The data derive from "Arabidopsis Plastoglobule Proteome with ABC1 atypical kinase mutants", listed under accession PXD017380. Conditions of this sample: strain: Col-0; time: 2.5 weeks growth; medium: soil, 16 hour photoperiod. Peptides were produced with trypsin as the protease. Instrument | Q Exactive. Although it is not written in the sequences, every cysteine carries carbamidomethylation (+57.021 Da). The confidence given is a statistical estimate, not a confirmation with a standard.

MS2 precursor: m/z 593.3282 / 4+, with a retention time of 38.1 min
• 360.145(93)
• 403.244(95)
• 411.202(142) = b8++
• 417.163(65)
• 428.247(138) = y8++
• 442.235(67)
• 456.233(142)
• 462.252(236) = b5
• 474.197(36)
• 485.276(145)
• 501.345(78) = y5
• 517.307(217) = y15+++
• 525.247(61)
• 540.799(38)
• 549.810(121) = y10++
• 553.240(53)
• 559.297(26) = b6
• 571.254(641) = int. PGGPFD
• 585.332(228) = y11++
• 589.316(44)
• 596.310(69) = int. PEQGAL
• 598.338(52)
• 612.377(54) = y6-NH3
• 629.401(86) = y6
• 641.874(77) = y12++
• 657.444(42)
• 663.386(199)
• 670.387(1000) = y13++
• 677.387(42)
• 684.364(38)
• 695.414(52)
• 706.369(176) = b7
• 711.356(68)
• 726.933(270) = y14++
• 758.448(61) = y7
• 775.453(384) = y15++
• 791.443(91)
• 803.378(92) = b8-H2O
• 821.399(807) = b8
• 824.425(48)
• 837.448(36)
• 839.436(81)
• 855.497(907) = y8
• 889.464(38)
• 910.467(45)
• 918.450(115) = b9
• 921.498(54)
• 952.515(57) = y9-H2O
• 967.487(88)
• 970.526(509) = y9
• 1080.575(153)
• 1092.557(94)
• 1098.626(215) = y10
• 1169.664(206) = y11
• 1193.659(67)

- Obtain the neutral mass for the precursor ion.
  In daltons, 2369.284, from (m/z − 1.00728) × 4.

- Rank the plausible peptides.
  LHPGGPFDPLGLAKDPEQGALLK 99%